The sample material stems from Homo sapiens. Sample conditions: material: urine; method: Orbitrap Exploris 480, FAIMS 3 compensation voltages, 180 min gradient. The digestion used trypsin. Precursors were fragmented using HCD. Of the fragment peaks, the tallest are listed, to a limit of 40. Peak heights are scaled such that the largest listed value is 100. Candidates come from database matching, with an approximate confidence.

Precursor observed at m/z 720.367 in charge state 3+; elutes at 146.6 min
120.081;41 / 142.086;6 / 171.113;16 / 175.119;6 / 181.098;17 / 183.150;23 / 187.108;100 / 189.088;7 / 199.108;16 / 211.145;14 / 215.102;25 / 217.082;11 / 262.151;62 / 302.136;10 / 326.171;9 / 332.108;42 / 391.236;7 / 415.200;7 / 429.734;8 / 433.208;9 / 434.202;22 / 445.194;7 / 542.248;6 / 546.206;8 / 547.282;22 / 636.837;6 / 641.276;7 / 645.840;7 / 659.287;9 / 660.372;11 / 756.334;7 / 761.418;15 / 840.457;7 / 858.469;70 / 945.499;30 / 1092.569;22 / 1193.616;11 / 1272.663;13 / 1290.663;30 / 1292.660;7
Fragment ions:
  120.081 imm. F
  171.113 internal-LG
  175.119 y1+
  181.098 internal-PT-H2O
  183.150 internal-LP-CO
  187.108 a2+
  189.088 internal-SE-CO
  199.108 internal-PT
  211.145 internal-LP
  215.102 b2+
  217.082 internal-SE
  262.151 y2+
  302.136 b3+
  326.171 internal-DLP
  332.108 internal-SED
  429.734 y8++
  433.208 internal-PTFS
  434.202 y4+
  445.194 internal-SEDL
  546.206 b5+
  547.282 y5+
  636.837 y12-H2O++
  641.276 b6-H2O+
  645.840 y12++
  659.287 b6+
  660.372 y6+
  756.334 b7+
  761.418 y7+
  840.457 y8-H2O+
  858.469 y8+
  945.499 y9+
  1092.569 y10+
  1193.616 y11+
  1272.663 y12-H2O+
  1290.663 y12+
Rank 1: N[+0.9840]VSEDLPLPTFSPTLLGDSR
How sure: fairly high
Other candidates: n/a
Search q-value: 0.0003
Source protein: Cholesteryl ester transfer protein (CETP, P11597)
Position in protein: 257-276
Organism: Homo sapiens
Measured neutral mass: 2158.079 Da
Order not shown by the fragments: N1-V2, E4-D5, G17-D18